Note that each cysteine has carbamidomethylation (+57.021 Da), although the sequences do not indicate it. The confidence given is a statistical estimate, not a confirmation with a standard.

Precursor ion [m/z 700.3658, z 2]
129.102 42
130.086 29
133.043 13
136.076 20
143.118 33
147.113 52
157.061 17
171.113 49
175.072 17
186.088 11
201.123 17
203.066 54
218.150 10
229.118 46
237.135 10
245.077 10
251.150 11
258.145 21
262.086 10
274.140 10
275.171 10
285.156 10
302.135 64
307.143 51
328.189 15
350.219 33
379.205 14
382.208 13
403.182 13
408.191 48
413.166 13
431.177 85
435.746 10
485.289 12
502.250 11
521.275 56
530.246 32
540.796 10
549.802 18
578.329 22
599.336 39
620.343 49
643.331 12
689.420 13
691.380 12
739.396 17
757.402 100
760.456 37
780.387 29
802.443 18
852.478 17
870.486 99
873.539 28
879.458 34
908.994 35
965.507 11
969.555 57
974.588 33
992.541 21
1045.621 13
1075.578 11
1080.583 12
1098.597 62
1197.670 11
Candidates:
* SDVEVLHVLTCK: 99%
Modified residues: only the fixed ones | Molecular formula: C60H102N16O20S | Theoretical neutral mass: 1398.7177 Da | Precursor error: -0.5 ppm | Matched intensity: 76% | Bond coverage: 10 of 11 | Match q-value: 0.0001 | Neutral mass: 1398.717 Da | Order not fixed by the main ion series: S1-D2
Assignments:
y1-H2O 129.102
y1-NH3 130.086
Imm-C(cam) 133.043
y1 147.113
a2 175.072
int VE-CO 201.123
b2 203.066
int VE 229.118
int HV 237.135
int LH 251.150
int TC 262.086
a3 274.140
b3 302.135
y2 307.143
int VEV 328.189
int VLH 350.219
y6++ 379.205
a4 403.182
y3 408.191
b4-H2O 413.166
b4 431.177
y7++ 435.746
a5 502.250
y4 521.275
b5 530.246
y9-H2O++ 540.796
y9++ 549.802
y10++ 599.336
y5 620.343
b6 643.331
y6-H2O 739.396
y6 757.402
b7 780.387
y7-H2O 852.478
y7 870.486
b8 879.458
y8 969.555
b9 992.541
b10-H2O 1075.578
y9-H2O 1080.583
y9 1098.597
y10 1197.670
Apparently also in the isolation window: LGANATIATSIAVAK (2+), giving b2 171.113, y2 218.150, y7 689.420, y8 760.456, y9 873.539, y10 974.588, y11 1045.621

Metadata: Recorded for this sample: organism: Metallosphaera javensis; material: whole cells; treatment: none (host monoculture). Digestion was done with trypsin. MS2 spectra: HCD, acquired on Orbitrap Exploris 480.